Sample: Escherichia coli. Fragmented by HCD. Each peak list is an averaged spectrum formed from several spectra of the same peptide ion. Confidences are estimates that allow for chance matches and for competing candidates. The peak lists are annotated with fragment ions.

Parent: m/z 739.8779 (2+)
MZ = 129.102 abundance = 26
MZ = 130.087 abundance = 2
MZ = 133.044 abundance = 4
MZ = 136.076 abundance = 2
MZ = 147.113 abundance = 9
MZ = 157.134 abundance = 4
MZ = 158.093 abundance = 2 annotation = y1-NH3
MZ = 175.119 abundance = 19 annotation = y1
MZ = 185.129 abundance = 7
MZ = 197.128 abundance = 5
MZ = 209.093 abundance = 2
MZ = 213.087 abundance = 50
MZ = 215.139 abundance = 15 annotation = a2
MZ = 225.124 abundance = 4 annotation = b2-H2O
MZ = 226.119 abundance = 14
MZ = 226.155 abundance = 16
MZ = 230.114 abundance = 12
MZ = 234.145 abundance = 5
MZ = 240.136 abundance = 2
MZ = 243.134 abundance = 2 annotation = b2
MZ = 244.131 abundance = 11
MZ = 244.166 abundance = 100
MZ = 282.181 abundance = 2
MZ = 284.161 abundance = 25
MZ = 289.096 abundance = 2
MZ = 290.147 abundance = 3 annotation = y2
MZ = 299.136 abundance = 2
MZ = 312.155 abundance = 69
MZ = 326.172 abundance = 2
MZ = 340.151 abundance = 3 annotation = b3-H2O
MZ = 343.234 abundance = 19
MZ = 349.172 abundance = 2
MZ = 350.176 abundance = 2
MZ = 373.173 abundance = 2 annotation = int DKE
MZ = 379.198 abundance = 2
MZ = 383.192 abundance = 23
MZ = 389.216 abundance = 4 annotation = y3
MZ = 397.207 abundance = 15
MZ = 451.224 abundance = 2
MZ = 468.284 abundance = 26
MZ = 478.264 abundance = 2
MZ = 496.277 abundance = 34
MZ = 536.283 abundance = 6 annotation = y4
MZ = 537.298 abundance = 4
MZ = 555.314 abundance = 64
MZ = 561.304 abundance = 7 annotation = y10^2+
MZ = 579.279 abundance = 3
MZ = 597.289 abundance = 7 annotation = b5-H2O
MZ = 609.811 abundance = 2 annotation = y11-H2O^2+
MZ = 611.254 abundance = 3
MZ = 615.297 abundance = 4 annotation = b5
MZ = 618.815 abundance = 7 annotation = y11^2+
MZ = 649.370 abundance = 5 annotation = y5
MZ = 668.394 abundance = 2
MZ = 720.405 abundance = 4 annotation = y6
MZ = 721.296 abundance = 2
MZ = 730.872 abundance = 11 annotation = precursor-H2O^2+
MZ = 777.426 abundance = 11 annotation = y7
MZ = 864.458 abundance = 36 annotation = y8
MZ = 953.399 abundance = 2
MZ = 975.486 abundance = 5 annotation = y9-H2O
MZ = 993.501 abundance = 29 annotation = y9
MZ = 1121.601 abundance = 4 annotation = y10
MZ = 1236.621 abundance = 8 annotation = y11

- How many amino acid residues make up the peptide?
  It has 13 residues.

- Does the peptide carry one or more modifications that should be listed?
  Modifications to report: none.

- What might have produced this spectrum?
  EIDKESGALFVDR, near certain